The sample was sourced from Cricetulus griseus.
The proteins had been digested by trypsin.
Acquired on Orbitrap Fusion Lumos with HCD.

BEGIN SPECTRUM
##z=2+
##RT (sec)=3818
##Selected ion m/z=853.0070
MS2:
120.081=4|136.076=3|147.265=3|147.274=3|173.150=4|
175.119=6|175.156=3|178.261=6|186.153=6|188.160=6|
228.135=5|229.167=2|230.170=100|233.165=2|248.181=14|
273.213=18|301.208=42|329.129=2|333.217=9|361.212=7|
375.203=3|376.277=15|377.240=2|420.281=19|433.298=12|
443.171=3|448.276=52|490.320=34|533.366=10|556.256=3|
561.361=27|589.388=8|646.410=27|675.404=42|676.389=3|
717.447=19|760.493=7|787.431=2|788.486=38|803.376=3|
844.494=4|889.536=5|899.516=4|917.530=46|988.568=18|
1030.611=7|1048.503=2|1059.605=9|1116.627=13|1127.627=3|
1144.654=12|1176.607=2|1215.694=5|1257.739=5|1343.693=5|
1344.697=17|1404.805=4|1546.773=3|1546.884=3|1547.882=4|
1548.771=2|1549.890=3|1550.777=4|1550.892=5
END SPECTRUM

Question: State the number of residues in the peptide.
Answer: A total of 13 residues.

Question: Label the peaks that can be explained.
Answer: 120.081 (imm F), 228.135 (IN internal), 230.170 (cleaved tag), 273.213 (a1+), 301.208 (b1+), 375.203 (FIN internal), 376.277 (y1+), 420.281 (a2+), 433.298 (y2+), 448.276 (b2+), 490.320 (y3+), 533.366 (a3+), 561.361 (b3+), 589.388 (y4+), 646.410 (y5+), 675.404 (b4+), 717.447 (y6+), 760.493 (a5+), 788.486 (b5+), 844.494 (prec-NH3++), 889.536 (a6+), 899.516 (b6-H2O+), 917.530 (b6+), 988.568 (b7+), 1030.611 (y9+), 1059.605 (b8+), 1116.627 (b9+), 1127.627 (y10-NH3+), 1144.654 (y10+), 1215.694 (b10+), 1257.739 (y11+), 1404.805 (y12+)

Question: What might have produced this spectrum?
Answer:
* (tmt)-AFINLEAAGVGGK(tmt)	0.99

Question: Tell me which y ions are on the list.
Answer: y1, y2, y3, y4, y5, y6, y9, y10, y11 and y12.